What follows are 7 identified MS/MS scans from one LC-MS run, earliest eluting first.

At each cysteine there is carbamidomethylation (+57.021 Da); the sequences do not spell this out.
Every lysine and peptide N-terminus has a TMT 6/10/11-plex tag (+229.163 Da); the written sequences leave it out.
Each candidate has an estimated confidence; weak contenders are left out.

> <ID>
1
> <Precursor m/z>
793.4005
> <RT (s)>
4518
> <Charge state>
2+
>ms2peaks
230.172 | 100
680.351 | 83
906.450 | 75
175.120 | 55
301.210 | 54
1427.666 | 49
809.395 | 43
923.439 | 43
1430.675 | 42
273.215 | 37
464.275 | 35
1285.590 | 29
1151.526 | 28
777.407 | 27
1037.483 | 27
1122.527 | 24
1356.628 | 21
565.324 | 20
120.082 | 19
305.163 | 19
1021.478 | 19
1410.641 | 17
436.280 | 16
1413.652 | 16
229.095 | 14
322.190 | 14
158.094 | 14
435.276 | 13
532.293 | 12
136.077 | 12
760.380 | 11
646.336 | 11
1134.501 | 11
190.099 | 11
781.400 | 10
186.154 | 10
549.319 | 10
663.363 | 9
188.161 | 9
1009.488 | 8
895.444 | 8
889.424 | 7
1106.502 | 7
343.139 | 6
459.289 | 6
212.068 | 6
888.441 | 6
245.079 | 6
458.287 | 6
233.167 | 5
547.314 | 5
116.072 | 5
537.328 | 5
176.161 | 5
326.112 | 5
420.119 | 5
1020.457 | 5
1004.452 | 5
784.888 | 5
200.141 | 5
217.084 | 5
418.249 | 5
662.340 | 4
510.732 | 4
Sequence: AYTDENNNLFR - 0.99
Mass error: +8.1 ppm
Cleavages seen: 10 of 10
Source protein: Uroporphyrinogen decarboxylase (URO-D) domain-containing protein (Dhaf_3885, B8FSB3)
Fragment ions: 120.082 (F immonium), 136.077 (Y immonium), 158.094 (y1-NH3), 175.120 (y1), 217.084 (internal TD), 229.095 (internal NN), 230.172 (intact tag), 245.079 (internal DE), 273.215 (a1), 301.210 (b1), 305.163 (y2-NH3), 322.190 (y2), 343.139 (internal NNN), 418.249 (y3-NH3), 435.276 (y3), 436.280 (a2), 464.275 (b2), 532.293 (y4-NH3), 537.328 (a3), 547.314 (b3-H2O), 549.319 (y4), 565.324 (b3), 646.336 (y5-NH3), 662.340 (b4-H2O), 663.363 (y5), 680.351 (b4), 760.380 (y6-NH3), 777.407 (y6), 781.400 (a5), 784.888 (p-NH3++), 809.395 (b5), 888.441 (y7-H2O), 889.424 (y7-NH3), 895.444 (a6), 906.450 (y7), 923.439 (b6), 1004.452 (y8-NH3), 1009.488 (a7), 1020.457 (b7-NH3), 1021.478 (y8), 1037.483 (b7), 1122.527 (y9), 1134.501 (b8-NH3), 1151.526 (b8), 1285.590 (y10)

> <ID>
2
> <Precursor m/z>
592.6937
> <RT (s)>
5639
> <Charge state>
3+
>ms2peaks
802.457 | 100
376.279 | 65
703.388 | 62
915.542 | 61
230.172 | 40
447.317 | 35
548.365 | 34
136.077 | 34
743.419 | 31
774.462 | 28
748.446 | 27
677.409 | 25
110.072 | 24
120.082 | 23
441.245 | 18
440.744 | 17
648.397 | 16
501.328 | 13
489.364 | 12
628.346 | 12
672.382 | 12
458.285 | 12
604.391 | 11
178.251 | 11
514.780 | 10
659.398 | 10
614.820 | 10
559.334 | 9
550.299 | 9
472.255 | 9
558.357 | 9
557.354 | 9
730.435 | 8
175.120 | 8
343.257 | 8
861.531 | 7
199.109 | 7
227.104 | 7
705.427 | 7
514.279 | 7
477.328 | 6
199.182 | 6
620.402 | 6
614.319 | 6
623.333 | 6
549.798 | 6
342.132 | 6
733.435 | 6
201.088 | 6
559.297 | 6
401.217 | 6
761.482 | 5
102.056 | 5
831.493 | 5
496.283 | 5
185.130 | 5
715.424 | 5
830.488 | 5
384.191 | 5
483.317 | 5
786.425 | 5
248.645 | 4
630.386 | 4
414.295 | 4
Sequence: LTDSGVIIAETAK - 0.99
Mass error: +8.2 ppm
Cleavages seen: 10 of 12
Source protein: Methyltransferase (Dhaf_3830, B8FRT6)
Fragment ions: 102.056 (E immonium), 185.130 (internal IA), 201.088 (internal AE), 230.172 (intact tag), 343.257 (b1), 376.279 (y1), 447.317 (y2), 548.365 (y3), 559.334 (b3), 659.398 (y4-H2O), 677.409 (y4), 703.388 (b5), 730.435 (y5-H2O), 748.446 (y5), 774.462 (a6), 802.457 (b6), 861.531 (y6), 915.542 (b7)

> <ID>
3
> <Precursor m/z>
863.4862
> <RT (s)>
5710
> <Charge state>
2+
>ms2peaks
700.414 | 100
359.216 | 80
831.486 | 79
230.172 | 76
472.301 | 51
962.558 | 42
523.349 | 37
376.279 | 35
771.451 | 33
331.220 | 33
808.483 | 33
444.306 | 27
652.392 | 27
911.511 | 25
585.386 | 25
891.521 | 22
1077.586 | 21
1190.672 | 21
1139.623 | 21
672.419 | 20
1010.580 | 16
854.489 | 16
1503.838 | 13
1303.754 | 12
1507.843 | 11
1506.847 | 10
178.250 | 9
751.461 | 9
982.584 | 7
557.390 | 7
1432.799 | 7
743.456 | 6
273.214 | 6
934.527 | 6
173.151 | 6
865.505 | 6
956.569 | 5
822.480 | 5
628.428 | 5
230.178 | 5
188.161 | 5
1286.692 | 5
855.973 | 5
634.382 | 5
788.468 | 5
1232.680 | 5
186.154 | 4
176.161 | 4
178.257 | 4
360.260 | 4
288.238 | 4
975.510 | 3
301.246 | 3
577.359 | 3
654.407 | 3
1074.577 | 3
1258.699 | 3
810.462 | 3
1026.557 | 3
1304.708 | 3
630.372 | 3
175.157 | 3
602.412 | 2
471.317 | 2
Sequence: EILDAM[Oxidation]GVEFK - 0.99
Mass error: +8.9 ppm
Cleavages seen: 10 of 10
Source protein: Cysteine-rich domain-containing protein (Dhaf_2911, B8FYL1)
Fragment ions: 230.172 (intact tag), 331.220 (a1), 359.216 (b1), 376.279 (y1), 444.306 (a2), 472.301 (b2), 523.349 (y2), 557.390 (a3), 585.386 (b3), 634.382 (y3-H2O), 652.392 (y3), 672.419 (a4), 700.414 (b4), 743.456 (a5), 751.461 (y4), 771.451 (b5), 808.483 (y5), 831.486 (p-CH4SO++), 854.489 (b6-CH4SO), 891.521 (y6-CH4SO), 911.511 (b7-CH4SO), 962.558 (y7-CH4SO), 975.510 (b7), 1010.580 (b8-CH4SO), 1026.557 (y7), 1074.577 (b8), 1077.586 (y8-CH4SO), 1139.623 (b9-CH4SO), 1190.672 (y9-CH4SO), 1286.692 (b10-CH4SO), 1303.754 (y10-CH4SO)

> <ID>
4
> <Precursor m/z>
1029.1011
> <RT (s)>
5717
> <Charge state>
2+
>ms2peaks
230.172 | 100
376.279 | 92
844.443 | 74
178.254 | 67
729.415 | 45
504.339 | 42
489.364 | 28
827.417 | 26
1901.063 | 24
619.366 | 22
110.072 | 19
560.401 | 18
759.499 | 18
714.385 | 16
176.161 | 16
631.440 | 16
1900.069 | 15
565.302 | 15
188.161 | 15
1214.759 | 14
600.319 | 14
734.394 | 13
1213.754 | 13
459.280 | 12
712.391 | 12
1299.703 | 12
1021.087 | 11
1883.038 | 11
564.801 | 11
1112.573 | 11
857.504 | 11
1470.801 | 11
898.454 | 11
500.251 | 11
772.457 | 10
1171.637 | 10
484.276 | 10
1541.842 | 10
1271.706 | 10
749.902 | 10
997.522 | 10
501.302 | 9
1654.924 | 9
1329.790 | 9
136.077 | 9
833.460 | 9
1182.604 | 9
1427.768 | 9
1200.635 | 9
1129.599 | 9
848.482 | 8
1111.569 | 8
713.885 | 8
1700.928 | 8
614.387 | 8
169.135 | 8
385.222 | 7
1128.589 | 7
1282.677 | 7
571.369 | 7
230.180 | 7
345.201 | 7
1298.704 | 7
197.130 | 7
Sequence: DRIDDAVNAVQAAIK - 0.99
Mass error: +9.4 ppm
Cleavages seen: 12 of 14
Source protein: 60 kDa chaperonin (Dhaf_0740, B8FW18)
Fragment ions: 230.172 (intact tag), 345.201 (b1), 376.279 (y1), 385.222 (internal RID), 484.276 (b2-NH3), 489.364 (y2), 500.251 (internal RIDD), 501.302 (b2), 560.401 (y3), 564.801 (b8++), 565.302 (b8++ iso1), 600.319 (b9++), 614.387 (b3), 631.440 (y4), 712.391 (b4-NH3), 713.885 (b11++), 729.415 (b4), 759.499 (y5), 827.417 (b5-NH3), 844.443 (b5), 898.454 (b6-NH3), 997.522 (b7-NH3), 1111.569 (b8-NH3), 1112.573 (b8-NH3 iso1), 1128.589 (b8), 1129.599 (b8 iso1), 1182.604 (b9-NH3), 1213.754 (y10), 1214.759 (y10 iso1), 1298.704 (b10)

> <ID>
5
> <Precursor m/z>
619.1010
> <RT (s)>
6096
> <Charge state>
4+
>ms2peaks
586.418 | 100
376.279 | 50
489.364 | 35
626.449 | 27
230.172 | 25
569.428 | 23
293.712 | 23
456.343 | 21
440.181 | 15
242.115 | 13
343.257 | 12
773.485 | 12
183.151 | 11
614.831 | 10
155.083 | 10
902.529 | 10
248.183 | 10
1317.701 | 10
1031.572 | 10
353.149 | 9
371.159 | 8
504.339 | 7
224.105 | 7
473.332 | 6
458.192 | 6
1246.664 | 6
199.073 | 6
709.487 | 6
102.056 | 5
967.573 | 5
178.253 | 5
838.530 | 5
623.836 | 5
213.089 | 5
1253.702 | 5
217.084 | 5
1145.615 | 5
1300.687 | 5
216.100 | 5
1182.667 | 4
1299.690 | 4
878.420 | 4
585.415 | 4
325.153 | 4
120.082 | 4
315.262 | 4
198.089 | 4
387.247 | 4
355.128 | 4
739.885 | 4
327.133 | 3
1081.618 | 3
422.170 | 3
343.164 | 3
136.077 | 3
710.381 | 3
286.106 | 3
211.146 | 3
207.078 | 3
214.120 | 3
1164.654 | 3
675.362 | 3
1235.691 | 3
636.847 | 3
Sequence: ILIGM[Oxidation]EENTAPGSESIPLK - 0.99
Mass error: +8.0 ppm
Cleavages seen: 13 of 18
Source protein: O-antigen polymerase (Dhaf_4478, B8FWI1)
Fragment ions: 102.056 (E immonium), 155.083 (internal PG), 183.151 (internal IP-CO), 198.089 (internal NT-H2O), 199.073 (internal SE-H2O), 211.146 (internal IP), 216.100 (internal NT), 217.084 (internal SE), 224.105 (internal PGS-H2O), 230.172 (intact tag), 242.115 (internal PGS), 293.712 (y3++), 315.262 (a1), 343.257 (b1), 371.159 (internal PGSE), 376.279 (y1), 456.343 (b2), 458.192 (internal PGSES), 489.364 (y2), 569.428 (b3), 586.418 (y3), 626.449 (b4), 709.487 (b5-CH4SO), 773.485 (b5), 838.530 (b6-CH4SO), 902.529 (b6), 967.573 (b7-CH4SO), 1031.572 (b7), 1081.618 (b8-CH4SO), 1145.615 (b8), 1182.667 (b9-CH4SO), 1246.664 (b9), 1253.702 (b10-CH4SO), 1299.690 (b10-H2O), 1300.687 (b10-NH3), 1317.701 (b10)

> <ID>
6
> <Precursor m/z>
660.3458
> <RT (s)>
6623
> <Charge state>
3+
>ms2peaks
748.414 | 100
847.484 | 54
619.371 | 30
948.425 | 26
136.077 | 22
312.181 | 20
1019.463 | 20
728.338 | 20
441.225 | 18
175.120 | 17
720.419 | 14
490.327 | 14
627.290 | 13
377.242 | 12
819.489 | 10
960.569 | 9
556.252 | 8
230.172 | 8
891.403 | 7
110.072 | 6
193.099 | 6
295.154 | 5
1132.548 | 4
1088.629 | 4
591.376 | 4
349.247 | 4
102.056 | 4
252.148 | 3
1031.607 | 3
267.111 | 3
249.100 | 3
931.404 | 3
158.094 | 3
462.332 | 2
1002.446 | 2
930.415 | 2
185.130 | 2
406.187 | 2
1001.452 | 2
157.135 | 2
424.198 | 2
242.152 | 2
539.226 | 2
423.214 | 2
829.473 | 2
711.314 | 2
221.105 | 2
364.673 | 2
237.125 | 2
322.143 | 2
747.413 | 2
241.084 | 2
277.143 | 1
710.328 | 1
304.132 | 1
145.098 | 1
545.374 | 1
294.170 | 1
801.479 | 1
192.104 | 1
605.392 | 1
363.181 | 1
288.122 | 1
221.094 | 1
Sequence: FLEEVLAGYTADEHR - 0.99
Mass error: +7.9 ppm
Cleavages seen: 14 of 14
Source protein: Transcriptional regulator, MarR family (Dhaf_4406, B8FVK9)
Fragment ions: 102.056 (E immonium), 110.072 (H immonium), 136.077 (Y immonium), 157.135 (internal LA-CO), 158.094 (y1-NH3), 175.120 (y1), 185.130 (internal LA), 193.099 (internal GY-CO), 221.094 (internal GY), 230.172 (intact tag), 242.152 (internal LAG), 249.100 (internal EH-H2O), 267.111 (internal EH), 288.122 (internal TAD), 294.170 (y2-H2O), 295.154 (y2-NH3), 304.132 (internal GYT-H2O), 312.181 (y2), 322.143 (internal GYT), 349.247 (a1), 364.673 (y6++), 377.242 (b1), 423.214 (y3-H2O), 424.198 (y3-NH3), 441.225 (y3), 462.332 (a2), 490.327 (b2), 539.226 (y4-NH3), 556.252 (y4), 591.376 (a3), 619.371 (b3), 627.290 (y5), 710.328 (y6-H2O), 711.314 (y6-NH3), 720.419 (a4), 728.338 (y6), 748.414 (b4), 819.489 (a5), 829.473 (b5-H2O), 847.484 (b5), 891.403 (y7), 930.415 (y8-H2O), 931.404 (y8-NH3), 948.425 (y8), 960.569 (b6), 1001.452 (y9-H2O), 1002.446 (y9-NH3), 1019.463 (y9), 1031.607 (b7), 1088.629 (b8), 1132.548 (y10)

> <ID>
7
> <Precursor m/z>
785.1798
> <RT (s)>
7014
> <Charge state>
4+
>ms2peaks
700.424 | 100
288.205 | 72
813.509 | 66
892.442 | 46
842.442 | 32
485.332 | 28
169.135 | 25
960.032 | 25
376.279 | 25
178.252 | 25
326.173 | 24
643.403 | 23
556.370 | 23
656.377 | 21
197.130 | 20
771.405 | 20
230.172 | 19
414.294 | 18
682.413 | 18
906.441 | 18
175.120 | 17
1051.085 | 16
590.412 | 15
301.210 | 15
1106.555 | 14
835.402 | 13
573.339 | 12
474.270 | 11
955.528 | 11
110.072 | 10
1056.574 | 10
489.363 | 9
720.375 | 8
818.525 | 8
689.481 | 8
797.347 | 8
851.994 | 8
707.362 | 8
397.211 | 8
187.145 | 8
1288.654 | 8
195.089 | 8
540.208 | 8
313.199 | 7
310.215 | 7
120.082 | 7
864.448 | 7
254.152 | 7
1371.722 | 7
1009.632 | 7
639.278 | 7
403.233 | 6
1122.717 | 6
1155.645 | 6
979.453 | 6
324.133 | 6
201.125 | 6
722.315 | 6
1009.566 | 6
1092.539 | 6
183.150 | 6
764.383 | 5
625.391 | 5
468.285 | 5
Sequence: AIAASGIPVISAVGHETDVTIADM[Oxidation]VADLR - 0.99
Mass error: +8.3 ppm
Cleavages seen: 20 of 28
Source protein: Exodeoxyribonuclease 7 large subunit (xseA, Q24V00)
Fragment ions: 110.072 (H immonium), 169.135 (internal PV-CO), 175.120 (y1), 195.089 (internal GH), 197.130 (internal PV), 201.125 (internal IS), 230.172 (intact tag), 288.205 (y2), 301.210 (b1), 310.215 (internal IPV), 324.133 (internal GHE), 403.233 (y3), 414.294 (b2), 468.285 (internal PVISA), 474.270 (y4), 485.332 (b3), 556.370 (b4), 573.339 (y5), 625.391 (b5-H2O), 643.403 (b5), 656.377 (y6-CH4SO), 682.413 (b6-H2O), 700.424 (b6), 720.375 (y6), 771.405 (y7-CH4SO), 813.509 (b7), 835.402 (y7), 842.442 (y8-CH4SO), 851.994 (b16++), 906.441 (y8), 955.528 (y9-CH4SO), 960.032 (b18++), 1009.566 (b19++), 1009.632 (b9), 1051.085 (b20-H2O++), 1056.574 (y10-CH4SO), 1122.717 (b10), 1155.645 (y11-CH4SO), 1371.722 (y13-CH4SO)

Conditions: The origin of the sample is Desulfitobacterium hafniense DCB-2. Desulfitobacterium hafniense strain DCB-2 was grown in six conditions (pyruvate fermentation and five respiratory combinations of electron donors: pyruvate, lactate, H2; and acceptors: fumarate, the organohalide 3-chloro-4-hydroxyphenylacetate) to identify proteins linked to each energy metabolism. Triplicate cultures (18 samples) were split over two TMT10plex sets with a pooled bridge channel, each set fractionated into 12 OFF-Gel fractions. Peptides were generated by digestion with trypsin. Fragmentation was carried out by HCD, with Orbitrap Fusion Lumos as the instrument.